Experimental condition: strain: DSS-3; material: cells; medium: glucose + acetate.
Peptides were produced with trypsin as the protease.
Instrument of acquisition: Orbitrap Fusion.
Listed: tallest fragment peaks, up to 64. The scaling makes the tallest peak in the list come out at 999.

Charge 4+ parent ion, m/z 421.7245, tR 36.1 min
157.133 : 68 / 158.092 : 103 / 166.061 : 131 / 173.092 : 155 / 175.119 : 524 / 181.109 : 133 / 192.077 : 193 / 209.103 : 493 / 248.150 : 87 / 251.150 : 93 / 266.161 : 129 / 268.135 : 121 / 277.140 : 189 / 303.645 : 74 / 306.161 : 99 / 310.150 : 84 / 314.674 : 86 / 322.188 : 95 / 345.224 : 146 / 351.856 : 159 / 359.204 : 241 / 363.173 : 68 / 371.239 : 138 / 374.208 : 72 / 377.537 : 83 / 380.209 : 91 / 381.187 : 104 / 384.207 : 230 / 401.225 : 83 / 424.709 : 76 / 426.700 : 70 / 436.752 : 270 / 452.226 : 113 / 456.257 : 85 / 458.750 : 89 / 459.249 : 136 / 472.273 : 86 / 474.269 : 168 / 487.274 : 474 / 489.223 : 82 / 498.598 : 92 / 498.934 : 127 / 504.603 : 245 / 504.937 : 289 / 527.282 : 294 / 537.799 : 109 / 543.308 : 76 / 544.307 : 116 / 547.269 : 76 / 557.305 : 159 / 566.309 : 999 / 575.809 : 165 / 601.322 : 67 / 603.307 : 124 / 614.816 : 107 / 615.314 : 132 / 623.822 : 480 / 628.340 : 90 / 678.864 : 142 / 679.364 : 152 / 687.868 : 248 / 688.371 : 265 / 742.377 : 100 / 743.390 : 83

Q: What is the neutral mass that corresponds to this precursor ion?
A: 1682.869 Da. Working: subtract the proton mass 1.00728 from the m/z, then multiply by 4.

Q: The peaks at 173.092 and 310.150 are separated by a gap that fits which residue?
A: Difference 137.058, in line with histidine (H) (residue mass 137.059).

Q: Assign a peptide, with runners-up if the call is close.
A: TAHKN[Deamidated]GTTLREEAVR [98%]

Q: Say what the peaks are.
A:
* 175.12 = y1 +R
* 345.22 = y3 +AV
* 474.27 = y4 +E
* 603.31 = y5 +E
* 380.21 = y6++ +R
* 436.75 = y7++ +L
* 487.27 = y8++ +T
* 537.80 = y9++ +T
* 566.31 = y10++ +G
* 623.82 = y11++ +N[Deamidated]
* 687.87 = y12++ +K
* 504.60 = y13+++ +H
* 173.09 = b2 +TA
* 310.15 = b3 +H
* 277.14 = b5++ +KN[Deamidated]
* 158.09 = y1-NH3
* 456.26 = y4-H2O
* 742.38 = y6-NH3
* 557.31 = y10-H2O++
* 614.82 = y11-H2O++
* 615.31 = y11-NH3++
* 678.86 = y12-H2O++
* 268.14 = b5-H2O++
* 181.11 = AH-CO internal
* 209.10 = AH internal
* 266.16 = HK internal
* 371.24 = TLR internal
* 381.19 = HKN[Deamidated] internal
* 452.23 = AHKN[Deamidated] internal
* 504.94 = y13+++ 13C
* 679.36 = y12-H2O++ 13C
* 688.37 = y12++ 13C

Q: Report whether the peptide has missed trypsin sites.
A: 2 left uncut: after K4 and R10.

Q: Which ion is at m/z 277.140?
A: It is b5++ at m/z 277.140: the first 5 residues (TAHKN), charge 2+.

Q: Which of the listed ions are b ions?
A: b2, b3 and b5.

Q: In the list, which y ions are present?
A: y1, y3, y4, y5, y6, y7, y8, y9, y10, y11, y12 and y13.